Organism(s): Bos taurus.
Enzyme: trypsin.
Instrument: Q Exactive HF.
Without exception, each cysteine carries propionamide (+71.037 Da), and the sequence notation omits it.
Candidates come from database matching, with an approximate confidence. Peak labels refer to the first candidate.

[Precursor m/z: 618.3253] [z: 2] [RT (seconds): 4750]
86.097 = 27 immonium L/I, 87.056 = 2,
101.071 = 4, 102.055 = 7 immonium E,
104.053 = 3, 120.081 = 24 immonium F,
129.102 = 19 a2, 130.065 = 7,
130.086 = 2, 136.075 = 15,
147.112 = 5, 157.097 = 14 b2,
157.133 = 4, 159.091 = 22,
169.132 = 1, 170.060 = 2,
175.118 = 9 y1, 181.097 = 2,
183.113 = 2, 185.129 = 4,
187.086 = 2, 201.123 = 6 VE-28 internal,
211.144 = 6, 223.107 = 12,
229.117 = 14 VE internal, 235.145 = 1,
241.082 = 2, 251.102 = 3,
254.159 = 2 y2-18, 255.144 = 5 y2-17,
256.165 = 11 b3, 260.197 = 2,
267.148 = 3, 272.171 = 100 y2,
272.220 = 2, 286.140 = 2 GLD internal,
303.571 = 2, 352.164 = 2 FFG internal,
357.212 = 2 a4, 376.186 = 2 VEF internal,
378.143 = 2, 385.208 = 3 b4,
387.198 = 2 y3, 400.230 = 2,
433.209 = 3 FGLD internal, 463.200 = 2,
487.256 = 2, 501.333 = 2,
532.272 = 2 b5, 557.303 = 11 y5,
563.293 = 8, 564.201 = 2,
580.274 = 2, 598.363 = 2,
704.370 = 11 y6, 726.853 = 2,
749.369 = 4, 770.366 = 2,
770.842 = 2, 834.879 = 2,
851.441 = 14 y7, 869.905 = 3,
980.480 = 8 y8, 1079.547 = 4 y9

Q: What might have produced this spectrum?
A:
1) GVVEFFGLDPR [0.99]

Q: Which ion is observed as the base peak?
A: m/z 272.171 represents y2, namely the last 2 residues (PR), charge 1+.

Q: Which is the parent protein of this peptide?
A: Serine palmitoyltransferase long chain base subunit 3 (SPTLC3, A0ABI0NZP2), residues 347 to 357.

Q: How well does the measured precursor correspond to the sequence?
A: Theoretical m/z 618.3246; mass error +1.2 ppm.